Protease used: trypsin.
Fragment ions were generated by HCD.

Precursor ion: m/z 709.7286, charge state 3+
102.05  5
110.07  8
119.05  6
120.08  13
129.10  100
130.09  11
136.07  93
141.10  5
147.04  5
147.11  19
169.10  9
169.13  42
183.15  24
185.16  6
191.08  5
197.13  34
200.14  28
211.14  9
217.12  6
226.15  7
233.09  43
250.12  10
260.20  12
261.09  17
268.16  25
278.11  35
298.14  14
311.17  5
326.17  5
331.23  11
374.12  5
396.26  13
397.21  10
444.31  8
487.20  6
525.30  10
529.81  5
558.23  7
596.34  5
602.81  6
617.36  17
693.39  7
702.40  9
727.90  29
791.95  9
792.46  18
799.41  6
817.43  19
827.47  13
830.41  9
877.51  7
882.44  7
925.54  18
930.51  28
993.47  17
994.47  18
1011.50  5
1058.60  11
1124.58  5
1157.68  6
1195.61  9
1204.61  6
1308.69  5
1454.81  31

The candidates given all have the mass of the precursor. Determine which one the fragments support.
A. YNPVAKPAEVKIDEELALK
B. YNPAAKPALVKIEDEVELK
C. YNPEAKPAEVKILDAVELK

Candidate A.

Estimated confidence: 0.99
Peak labels:
147.11 → y(1)
260.20 → y(2)
331.23 → y(3)
444.31 → y(4)
702.40 → y(6)
817.43 → y(7)
930.51 → y(8)
1058.60 → y(9)
529.81 → y(9)^2+
1157.68 → y(10)
1454.81 → y(13)
727.90 → y(13)^2+
791.95 → y(14)^2+
827.47 → y(15)^2+
925.54 → y(17)^2+
617.36 → y(17)^3+
278.11 → b(2)
129.10 → y(1)-18
130.09 → y(1)-17
799.41 → y(7)-18
261.09 → b(2)-17
250.12 → a(2)
141.10 → internal-PA-28
169.10 → internal-PA
169.13 → internal-PV-28
197.13 → internal-PV
200.14 → internal-AK
226.15 → internal-KP
268.16 → internal-PVA
298.14 → internal-PAE
311.17 → internal-NPV
374.12 → internal-DEE
396.26 → internal-PVAK
397.21 → internal-PAEV
487.20 → internal-IDEE
525.30 → internal-PAEVK
102.05 → E immonium
136.07 → Y immonium